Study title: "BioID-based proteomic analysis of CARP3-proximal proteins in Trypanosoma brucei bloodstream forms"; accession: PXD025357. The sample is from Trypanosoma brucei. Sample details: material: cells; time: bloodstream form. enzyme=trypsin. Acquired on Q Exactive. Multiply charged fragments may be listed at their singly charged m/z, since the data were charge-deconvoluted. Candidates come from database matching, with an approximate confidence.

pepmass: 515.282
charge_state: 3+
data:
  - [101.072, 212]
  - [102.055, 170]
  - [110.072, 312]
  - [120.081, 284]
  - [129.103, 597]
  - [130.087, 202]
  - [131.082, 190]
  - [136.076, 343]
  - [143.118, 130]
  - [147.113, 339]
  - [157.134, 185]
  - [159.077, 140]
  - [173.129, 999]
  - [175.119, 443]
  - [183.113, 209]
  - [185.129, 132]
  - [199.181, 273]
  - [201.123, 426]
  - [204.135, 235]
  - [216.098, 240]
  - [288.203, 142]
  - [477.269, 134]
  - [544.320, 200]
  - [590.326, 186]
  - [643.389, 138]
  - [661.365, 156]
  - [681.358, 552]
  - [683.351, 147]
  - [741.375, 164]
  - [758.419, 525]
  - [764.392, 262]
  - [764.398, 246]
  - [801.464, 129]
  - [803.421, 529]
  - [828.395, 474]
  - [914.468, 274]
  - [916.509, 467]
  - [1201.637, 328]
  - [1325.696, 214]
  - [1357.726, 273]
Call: ISQEAVEEAK[Carbamidomethyl]VVGK
Reliability: 30%
Alternative assignments: another sequence or form, probability 70%
Explained peaks:
101.07 → immonium Q
102.06 → immonium E
129.10 → y1-H2O
130.09 → y1-NH3
147.11 → y1
173.13 → a2
183.11 → b2-H2O
201.12 → b2
204.14 → y2
916.51 → y8
1325.70 → y12-H2O